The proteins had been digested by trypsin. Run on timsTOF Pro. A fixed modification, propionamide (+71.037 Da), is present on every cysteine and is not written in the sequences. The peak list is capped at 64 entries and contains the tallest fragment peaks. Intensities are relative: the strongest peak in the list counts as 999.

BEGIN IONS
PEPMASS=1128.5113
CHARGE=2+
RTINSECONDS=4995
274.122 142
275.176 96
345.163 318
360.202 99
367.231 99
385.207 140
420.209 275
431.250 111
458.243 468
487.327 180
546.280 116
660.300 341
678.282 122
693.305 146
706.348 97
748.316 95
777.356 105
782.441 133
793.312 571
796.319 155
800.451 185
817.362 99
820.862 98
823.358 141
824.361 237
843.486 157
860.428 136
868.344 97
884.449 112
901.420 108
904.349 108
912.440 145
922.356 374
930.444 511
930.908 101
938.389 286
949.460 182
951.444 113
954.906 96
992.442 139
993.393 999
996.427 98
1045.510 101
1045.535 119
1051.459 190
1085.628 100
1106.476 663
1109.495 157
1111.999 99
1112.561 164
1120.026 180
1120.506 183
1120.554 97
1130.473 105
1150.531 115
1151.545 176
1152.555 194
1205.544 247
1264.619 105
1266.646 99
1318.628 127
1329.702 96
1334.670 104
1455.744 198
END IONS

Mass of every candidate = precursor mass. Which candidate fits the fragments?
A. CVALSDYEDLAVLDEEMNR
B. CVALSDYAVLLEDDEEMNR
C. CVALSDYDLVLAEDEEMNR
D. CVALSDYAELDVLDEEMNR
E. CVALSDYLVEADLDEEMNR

C.

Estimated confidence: confident, 99%
Assignments: 274.122 b_2 | 345.163 b_3 | 458.243 b_4 | 660.300 b_6 | 678.282 y_5 | 793.312 y_6 | 823.358 b_7 | 904.349 y_7-H2O | 922.356 y_7 | 938.389 b_8 | 993.393 y_8 | 1106.476 y_9 | 1150.531 b_10 | 1205.544 y_10 | 1318.628 y_11 | 1334.670 b_12